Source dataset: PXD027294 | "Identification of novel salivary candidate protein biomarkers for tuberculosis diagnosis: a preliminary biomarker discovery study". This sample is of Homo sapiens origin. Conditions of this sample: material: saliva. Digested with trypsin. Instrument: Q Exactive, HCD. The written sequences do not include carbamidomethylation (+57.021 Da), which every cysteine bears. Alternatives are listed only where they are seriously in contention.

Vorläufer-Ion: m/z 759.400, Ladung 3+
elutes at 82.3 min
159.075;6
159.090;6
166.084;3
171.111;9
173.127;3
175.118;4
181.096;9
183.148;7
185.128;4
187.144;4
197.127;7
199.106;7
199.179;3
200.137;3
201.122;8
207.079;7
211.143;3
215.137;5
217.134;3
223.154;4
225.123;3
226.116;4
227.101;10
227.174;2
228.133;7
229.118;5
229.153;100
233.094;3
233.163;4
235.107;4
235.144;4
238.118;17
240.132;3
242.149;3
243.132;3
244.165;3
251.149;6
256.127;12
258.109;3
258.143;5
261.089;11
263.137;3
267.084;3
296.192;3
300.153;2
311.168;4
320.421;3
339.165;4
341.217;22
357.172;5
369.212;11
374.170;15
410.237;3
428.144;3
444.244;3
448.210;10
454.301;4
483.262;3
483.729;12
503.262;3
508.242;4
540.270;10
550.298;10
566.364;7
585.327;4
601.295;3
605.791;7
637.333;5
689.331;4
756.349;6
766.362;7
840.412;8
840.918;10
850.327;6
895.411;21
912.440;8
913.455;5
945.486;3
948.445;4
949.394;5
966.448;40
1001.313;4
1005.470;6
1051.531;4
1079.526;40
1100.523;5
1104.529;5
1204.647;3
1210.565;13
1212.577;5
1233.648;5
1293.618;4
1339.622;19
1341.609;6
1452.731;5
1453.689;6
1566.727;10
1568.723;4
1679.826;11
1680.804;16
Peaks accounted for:
y(2): 229.153
b(2): 251.149
b(5): 550.298
b(6): 637.333
b(7): 766.362
b(8): 895.411
b(8) 2+: 448.210
b(9): 966.448
b(9) 2+: 483.729
b(10): 1079.526
b(10) 2+: 540.270
b(11): 1210.565
b(11) 2+: 605.791
b(12): 1339.622
b(14): 1566.727
b(15): 1679.826
b(15) 2+: 840.412
y(2)-H2O: 211.143
b(9)-H2O: 948.445
a(2): 223.154
a(10): 1051.531
int. TG: 159.075
int. GL: 171.111
int. LS-CO: 173.127
int. PT-H2O: 181.096
int. AI: 185.128
int. PT: 199.106
int. LN-CO: 200.137
int. LS: 201.122
int. LE-CO: 215.137
int. LE-H2O: 225.123
int. LN: 228.133
int. ME-CO: 233.094
int. PTG-H2O: 238.118
int. GLS-H2O: 240.132
int. LE: 243.132
int. PTG: 256.127
int. GLS: 258.143
int. ME: 261.089
int. LEG: 300.153
int. ELN-H2O: 339.165
int. LNL: 341.217
int. ELN: 357.172
int. LPTG: 369.212
int. IME: 374.170
b(15) 2+ isotope: 840.918
Best candidate: HLEGLSEEAIMELNLPTGIPI
Est. probability: 99%
Elemental formula: C101H166N24O33S
Protein match: Phosphoglycerate mutase 1 (PGAM1, P18669)
Precursor neutral mass: 2275.178 Da
Cleavage: one end was not made by the enzyme
Order not shown by the fragments: H1-L2, E3-L5, L13-N14, P16-I19, P20-I21